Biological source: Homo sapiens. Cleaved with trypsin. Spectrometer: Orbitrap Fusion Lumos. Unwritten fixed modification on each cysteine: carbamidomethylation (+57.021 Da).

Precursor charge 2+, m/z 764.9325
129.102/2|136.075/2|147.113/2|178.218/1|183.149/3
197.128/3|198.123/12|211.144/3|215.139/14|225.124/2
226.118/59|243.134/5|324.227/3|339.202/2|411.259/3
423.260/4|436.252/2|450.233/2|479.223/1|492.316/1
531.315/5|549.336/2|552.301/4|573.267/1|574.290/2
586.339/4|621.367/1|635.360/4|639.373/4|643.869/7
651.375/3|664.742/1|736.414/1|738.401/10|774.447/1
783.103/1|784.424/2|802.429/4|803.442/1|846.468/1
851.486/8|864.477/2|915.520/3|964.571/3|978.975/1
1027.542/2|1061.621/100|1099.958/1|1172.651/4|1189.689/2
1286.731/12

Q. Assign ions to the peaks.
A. 147.11 y1 +K; 423.26 y3 +YL; 552.30 y4 +E; 651.38 y5 +V; 738.40 y6 +S; 851.49 y7 +L; 964.57 y8 +L; 1061.62 y9 +P; 531.32 y9^2; 1189.69 y10 +Q; 1286.73 y11 +P; 643.87 y11^2; 243.13 b2 +EL; 129.10 y1-18; 1172.65 y10-17; 586.34 y10-18^2; 635.36 y11-17^2; 225.12 b2-18; 450.23 b4-18; 215.14 a2; 183.15 internal LP-28; 198.12 internal PQ-28; 211.14 internal LP; 226.12 internal PQ; 324.23 internal PLL; 339.20 internal LPQ; 411.26 internal PLLS; 436.25 internal LPQP; 549.34 internal PQPLL; 639.37 internal PLLSVE; 136.08 immonium Y

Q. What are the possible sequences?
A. ELPQPLLSVEYLK (confidence 99%)